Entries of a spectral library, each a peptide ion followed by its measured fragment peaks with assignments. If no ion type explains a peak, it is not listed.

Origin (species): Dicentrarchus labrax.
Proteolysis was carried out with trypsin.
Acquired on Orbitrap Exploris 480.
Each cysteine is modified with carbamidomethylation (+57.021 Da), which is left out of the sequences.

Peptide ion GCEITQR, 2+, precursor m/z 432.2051
175.119 [2471] [y1]
190.065 [1647] [a2]
218.059 [3630] [b2]
286.154 [1874] [y2-17]
303.177 [895] [y2]
404.226 [4520] [y3]
517.309 [5230] [y4]
628.341 [1251] [y5-18]
646.352 [10000] [y5]
P(correct): 85%
Alternatives: GCEDRVK (15%)

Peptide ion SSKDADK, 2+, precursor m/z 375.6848
129.102 [10000] [y1-18]
130.086 [3419] [y1-17]
147.076 [2857] [a2]
147.113 [3829] [y1]
175.072 [1781] [b2]
198.126 [361] [SK-18 internal]
216.135 [701] [SK internal]
244.130 [617] [y2-18]
262.140 [1001] [y2]
280.140 [1090] [y5-17(2+)]
288.652 [1625] [y5(2+)]
315.165 [546] [y3-18]
323.166 [584] [y6-18(2+)]
332.168 [3478] [y6(2+)]
366.680 [896] [precursor-18(2+)]
418.194 [1386] [b4]
430.194 [1684] [y4-18]
448.203 [4627] [y4]
576.299 [3189] [y5]
604.254 [1275] [b6]
663.331 [1685] [y6]
P(correct): 99%

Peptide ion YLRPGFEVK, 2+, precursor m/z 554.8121
120.081 [687] [immonium F]
129.102 [3955] [y1-18]
130.086 [3384] [y1-17]
136.076 [3516] [immonium Y]
147.113 [5161] [y1]
228.171 [531] [y2-18]
246.181 [3179] [y2]
249.160 [1081] [a2]
277.155 [314] [b2]
357.214 [258] [y3-18]
367.703 [199] [b6(2+)]
416.228 [153] [b3-17]
431.192 [469] [PGFE internal]
432.225 [689] [b7(2+)]
433.256 [1262] [b3]
481.757 [142] [b8(2+)]
530.257 [131] [PGFEV internal]
545.808 [138] [precursor-18(2+)]
676.367 [869] [y6]
706.404 [558] [a6]
734.399 [1748] [b6]
815.440 [369] [y7-17]
832.467 [541] [y7]
835.446 [2795] [a7]
846.413 [184] [b7-17]
863.441 [10000] [b7]
934.515 [1875] [a8]
945.552 [292] [y8]
962.510 [1932] [b8]
P(correct): 99%

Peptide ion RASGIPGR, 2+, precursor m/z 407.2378
127.087 [435] [PG-28 internal]
141.066 [404] [AS-18 internal]
155.081 [853] [PG internal]
157.109 [1294] [y1-18]
158.093 [1215] [y1-17]
159.077 [341] [AS internal]
175.119 [4383] [y1]
215.114 [418] [y2-17]
258.144 [335] [SGI internal]
312.167 [4059] [y3-17]
329.191 [1268] [y3]
372.197 [864] [b4]
398.236 [815] [precursor-18(2+)]
398.725 [10000] [precursor-17(2+)]
457.288 [2706] [a5]
468.257 [1150] [b5-17]
485.284 [4913] [b5]
499.298 [456] [y5]
586.331 [2079] [y6]
639.356 [1853] [b7]
657.369 [4098] [y7]
P(correct): 99%